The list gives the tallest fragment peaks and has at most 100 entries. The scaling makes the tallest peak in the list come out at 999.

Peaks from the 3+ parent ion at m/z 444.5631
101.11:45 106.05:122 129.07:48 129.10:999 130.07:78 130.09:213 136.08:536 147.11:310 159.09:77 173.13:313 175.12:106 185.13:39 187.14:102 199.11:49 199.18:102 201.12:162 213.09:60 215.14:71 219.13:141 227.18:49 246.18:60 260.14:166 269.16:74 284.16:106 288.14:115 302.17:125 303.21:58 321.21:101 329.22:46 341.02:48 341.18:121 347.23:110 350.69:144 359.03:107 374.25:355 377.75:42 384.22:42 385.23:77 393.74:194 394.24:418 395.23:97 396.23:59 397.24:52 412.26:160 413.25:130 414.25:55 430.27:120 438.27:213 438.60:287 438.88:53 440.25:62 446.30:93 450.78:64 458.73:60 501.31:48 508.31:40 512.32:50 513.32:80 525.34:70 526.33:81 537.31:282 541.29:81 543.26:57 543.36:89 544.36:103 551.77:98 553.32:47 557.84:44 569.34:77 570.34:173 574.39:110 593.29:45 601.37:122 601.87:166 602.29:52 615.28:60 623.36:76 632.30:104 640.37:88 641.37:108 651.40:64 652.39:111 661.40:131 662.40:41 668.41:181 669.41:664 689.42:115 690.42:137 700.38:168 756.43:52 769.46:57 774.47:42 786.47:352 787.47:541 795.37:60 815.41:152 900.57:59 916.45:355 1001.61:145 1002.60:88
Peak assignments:
175.12: y1 +R
303.21: y2 +K
374.25: y3 +A
537.31: y4 +Y
269.16: y4^2
700.38: y5 +Y
350.69: y5^2
815.41: y6 +D
916.45: y7 +T
458.73: y7^2
551.77: y8^2 +W
602.29: y9^2 +T
632.30: b5
795.37: b6 +Y
543.26: y8-NH3^2
593.29: y9-H2O^2
615.28: b5-NH3
101.11: a1
438.88: prec-NH3^3
136.08: Imm-Y
159.09: Imm-W
Potential peptides:
#1 KTWTDYYAKR, probability 0.99
Chemical formula: C62H90N16O17 | Monoisotopic mass: 1330.6670 Da | Precursor mass error: +0.4 ppm | Share of listed intensity explained: 22% | Source protein: Sulfatase (Amuc_1074, B2UR15) | Neutral mass: 1330.667 Da
Probably co-isolated: KSITLPDKVTVK, charge 3, m/z 443.61; its peaks: y1 147.11, y2 246.18, b3 329.22, y3 347.23, b4 430.27, y4 446.30, y5 574.39, y6 689.42, y7 786.47

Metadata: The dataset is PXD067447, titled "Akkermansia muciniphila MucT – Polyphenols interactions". The sample comes from Akkermansia muciniphila ATCC BAA-835. Conditions of this sample: strain: MucT (ATCC BAA-835); material: cells; medium: basal medium; treatment: vehicle control; time: 12 h. Proteins were digested with trypsin. The instrument was Orbitrap Exploris 480, and the fragmentation method was HCD.